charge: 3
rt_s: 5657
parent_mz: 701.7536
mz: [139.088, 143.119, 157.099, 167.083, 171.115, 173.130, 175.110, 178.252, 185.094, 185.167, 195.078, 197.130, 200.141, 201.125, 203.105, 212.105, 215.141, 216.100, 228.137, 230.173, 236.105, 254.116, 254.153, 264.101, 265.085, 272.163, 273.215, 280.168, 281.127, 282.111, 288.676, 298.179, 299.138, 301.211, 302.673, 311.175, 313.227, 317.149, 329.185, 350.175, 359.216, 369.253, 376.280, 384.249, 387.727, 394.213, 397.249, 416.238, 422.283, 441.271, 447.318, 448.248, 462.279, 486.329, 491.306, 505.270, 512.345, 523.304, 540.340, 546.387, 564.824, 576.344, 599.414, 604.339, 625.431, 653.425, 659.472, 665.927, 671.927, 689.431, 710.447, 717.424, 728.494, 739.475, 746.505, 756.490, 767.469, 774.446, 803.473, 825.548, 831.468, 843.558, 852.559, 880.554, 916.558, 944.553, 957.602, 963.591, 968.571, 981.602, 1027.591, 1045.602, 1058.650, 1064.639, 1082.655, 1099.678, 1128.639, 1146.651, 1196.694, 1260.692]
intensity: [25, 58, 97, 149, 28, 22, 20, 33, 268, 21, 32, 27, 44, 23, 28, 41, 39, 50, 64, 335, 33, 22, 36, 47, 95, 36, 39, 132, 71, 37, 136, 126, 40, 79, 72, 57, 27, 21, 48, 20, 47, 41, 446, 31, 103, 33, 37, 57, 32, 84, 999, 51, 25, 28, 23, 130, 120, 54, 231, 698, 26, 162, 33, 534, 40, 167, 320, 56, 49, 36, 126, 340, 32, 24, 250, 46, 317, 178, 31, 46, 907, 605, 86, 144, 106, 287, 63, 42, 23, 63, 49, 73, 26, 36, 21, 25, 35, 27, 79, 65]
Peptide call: [TMT6plex]-AM[Oxidation]GVIGGITTNPSLVAK[TMT6plex] (0.99)
Mods: a TMT 6/10/11-plex tag on the N-terminus, oxidation on M2 and a TMT 6/10/11-plex tag on K17
Calculated mass: 2102.2175 Da
Bond coverage: 16 of 16
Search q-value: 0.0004
Protein match: Probable transaldolase (tal, B8FZ81)
Organism: Desulfitobacterium hafniense
Precursor neutral mass: 2102.239 Da
Fragment matches: y2 447.32, b7 831.47, y3 546.39, y6 843.56, b4 604.34, y1 376.28, b5 717.42, tag ion 230.17, y4 659.47, b7-CH4SO 767.47, b8 944.55, internal-PS 185.09, y5 746.51, b4-CH4SO 540.34, b6 774.45, b5-CH4SO 653.43, a4 576.34, internal-PS-H2O 167.08, b8-CH4SO 880.55, internal-PSL-H2O 280.17, b3 505.27, b6-CH4SO 710.45, internal-PSL 298.18, a8 916.56, internal-GV 157.10, b3-CH4SO 441.27, b1 301.21, b11-CH4SO 1196.69, b9 1045.60, internal-NPS-H2O 281.13, b11 1260.69, internal-IGG 228.14, y7 957.60, b9-CH4SO 981.60, internal-IG-CO 143.12, b2 448.25, internal-TN 216.10, b9-H2O 1027.59, internal-GGIT 329.19, y6-H2O 825.55, internal-NP 212.11, internal-NPS 299.14, a1 273.22, internal-IT 215.14, internal-PSLV 397.25, internal-GIT-H2O 254.15, internal-GIT 272.16, a5 689.43, b10-H2O 1128.64, y5-H2O 728.49, y6²⁺ 422.28, a7 803.47, b2-CH4SO 384.25, internal-TT 203.11, internal-IG 171.12, internal-IT-H2O 197.13, b10 1146.65, y8 1058.65, internal-SL 201.13, internal-SL-CO 173.13, internal-TTN 317.15, b10-CH4SO 1082.66, internal-TT-CO 175.11

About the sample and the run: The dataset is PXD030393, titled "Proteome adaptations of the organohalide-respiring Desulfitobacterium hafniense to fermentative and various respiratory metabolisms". The sample under study is from Desulfitobacterium hafniense DCB-2. Recorded for this sample: strain: DCB-2; material: cells; extract: OFF-Gel peptide fraction; fraction: 12. The proteins underwent trypsin digestion. Instrument: Orbitrap Fusion Lumos; fragmentation: HCD.